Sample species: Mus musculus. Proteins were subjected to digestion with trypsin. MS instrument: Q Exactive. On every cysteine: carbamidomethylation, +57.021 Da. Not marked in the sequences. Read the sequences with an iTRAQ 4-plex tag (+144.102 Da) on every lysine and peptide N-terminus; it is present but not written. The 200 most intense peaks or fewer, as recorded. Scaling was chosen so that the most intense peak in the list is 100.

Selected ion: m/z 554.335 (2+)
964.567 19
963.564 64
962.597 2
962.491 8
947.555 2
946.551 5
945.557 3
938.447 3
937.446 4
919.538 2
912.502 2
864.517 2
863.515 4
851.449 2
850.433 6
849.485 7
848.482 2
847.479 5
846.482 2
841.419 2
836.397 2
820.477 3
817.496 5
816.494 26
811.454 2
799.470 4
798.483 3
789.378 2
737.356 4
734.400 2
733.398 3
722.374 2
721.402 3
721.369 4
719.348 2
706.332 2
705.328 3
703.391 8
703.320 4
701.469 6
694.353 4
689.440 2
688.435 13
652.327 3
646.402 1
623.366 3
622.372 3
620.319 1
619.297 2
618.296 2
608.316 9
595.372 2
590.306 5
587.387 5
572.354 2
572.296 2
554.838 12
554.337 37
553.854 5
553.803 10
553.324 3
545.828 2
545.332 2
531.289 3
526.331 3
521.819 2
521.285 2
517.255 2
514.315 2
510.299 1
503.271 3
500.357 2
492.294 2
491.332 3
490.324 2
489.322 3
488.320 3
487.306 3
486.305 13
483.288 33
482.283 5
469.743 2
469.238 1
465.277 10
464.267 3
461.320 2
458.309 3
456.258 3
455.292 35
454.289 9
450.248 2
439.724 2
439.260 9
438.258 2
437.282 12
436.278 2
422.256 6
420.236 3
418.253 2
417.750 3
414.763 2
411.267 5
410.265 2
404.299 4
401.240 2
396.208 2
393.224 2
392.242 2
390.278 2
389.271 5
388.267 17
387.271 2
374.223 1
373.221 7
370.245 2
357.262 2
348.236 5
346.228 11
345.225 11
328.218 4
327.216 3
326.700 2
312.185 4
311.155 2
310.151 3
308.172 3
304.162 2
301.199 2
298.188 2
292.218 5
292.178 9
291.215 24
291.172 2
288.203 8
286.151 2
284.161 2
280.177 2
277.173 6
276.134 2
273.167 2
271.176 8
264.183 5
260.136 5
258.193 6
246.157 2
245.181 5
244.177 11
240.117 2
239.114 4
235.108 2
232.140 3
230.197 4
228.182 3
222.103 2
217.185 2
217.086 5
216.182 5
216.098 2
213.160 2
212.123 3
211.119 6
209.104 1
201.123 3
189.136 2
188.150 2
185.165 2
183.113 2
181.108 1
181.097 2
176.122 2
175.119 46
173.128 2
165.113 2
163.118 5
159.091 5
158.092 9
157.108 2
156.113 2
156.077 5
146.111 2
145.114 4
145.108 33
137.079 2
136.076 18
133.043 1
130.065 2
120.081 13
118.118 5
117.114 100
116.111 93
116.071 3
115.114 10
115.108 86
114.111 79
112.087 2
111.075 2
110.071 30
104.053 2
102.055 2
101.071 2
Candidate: FQTSLVLR, secure, 99%
Molecular formula: C48[13C]3H86N13[15N]O13
Theoretical neutral mass: 1106.6570 Da
Explained intensity: 48%
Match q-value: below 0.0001
Protein: Plakophilin-4 (Pkp4, Q68FH0)
Location: 683-690
Neutral mass: 1106.655 Da
Fragment annotation: 175.119 y1, 288.203 y2, 387.271 y3, 500.357 y4, 587.387 y5, 688.435 y6, 816.494 y7, 292.178 b1, 420.236 b2, 521.285 b3, 608.316 b4, 721.402 b5, 157.108 y1-H2O, 158.092 y1-NH3, 271.176 y2-NH3, 370.245 y3-NH3, 798.483 y7-H2O, 799.470 y7-NH3, 503.271 b3-H2O, 590.306 b4-H2O, 703.391 b5-H2O, 264.183 a1, 392.242 a2, 545.332 precursor-H2O²⁺, 545.828 precursor-NH3²⁺, 554.337 precursor²⁺, 401.240 internal TSLV, 101.071 immonium Q, 112.087 immonium R-NH3, 120.081 immonium F, 145.108 cleaved tag, 114.111 reporter ion, 115.108 reporter ion, 115.114 reporter ion, 116.111 reporter ion, 117.114 reporter ion, 118.118 reporter ion+i, 146.111 cleaved tag+i, 176.122 y1+i, 554.838 precursor²⁺+i, 689.440 y6+i, 817.496 y7+i